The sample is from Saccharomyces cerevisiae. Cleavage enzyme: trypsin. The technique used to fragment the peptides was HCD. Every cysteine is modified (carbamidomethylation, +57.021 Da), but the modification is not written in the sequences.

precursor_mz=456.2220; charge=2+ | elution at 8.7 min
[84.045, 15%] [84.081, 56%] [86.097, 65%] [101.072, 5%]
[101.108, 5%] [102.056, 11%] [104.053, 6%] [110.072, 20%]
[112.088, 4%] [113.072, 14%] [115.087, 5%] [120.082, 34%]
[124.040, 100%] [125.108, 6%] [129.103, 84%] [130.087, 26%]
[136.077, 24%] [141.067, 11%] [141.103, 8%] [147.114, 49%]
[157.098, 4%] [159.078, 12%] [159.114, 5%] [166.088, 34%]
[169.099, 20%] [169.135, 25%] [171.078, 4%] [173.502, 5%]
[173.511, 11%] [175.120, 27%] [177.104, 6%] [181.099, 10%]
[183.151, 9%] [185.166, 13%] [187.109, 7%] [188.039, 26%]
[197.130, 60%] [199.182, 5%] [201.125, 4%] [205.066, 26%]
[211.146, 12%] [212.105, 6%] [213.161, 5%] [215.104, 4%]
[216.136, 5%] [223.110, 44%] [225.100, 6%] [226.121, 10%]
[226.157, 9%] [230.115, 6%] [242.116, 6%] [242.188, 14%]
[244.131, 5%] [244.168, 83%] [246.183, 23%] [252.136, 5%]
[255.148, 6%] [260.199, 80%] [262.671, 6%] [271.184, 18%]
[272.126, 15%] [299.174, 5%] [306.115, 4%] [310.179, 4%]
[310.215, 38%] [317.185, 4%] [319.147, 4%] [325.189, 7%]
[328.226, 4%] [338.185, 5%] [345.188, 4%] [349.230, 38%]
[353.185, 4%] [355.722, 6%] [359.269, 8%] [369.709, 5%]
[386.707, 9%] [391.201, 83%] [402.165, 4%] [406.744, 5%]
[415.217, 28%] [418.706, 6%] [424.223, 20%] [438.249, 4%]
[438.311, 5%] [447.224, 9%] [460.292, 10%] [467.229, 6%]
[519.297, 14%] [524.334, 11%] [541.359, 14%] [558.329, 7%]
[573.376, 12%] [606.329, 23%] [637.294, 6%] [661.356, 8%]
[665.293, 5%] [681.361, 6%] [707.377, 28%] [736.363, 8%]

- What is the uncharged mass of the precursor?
  M = (m/z − 1.00728) × 2 = 910.429 Da.

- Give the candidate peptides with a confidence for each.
  GM[Oxidation]TSKPAGF
ID confidence: confident

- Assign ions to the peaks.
  y1 +F 166.088
y2 +G 223.110
y4 +PA 391.201
y5 +K 519.297
y6 +S 606.329
y7 +T 707.377
b2 +GM[Oxidation] 205.066
b3 +T 306.115
y7-18^2 345.188
y8-18^2 418.706
b2-64 141.067
b3-64 242.116
p-64^2 424.223
K-17 immonium 84.081
K immonium 101.108
M immonium 104.053
F immonium 120.082

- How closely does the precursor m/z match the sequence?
  Calc. m/z 456.2182, error +8.3 ppm.

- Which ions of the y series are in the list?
  y1, y2, y4, y5, y6 and y7.

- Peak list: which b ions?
  b2 and b3.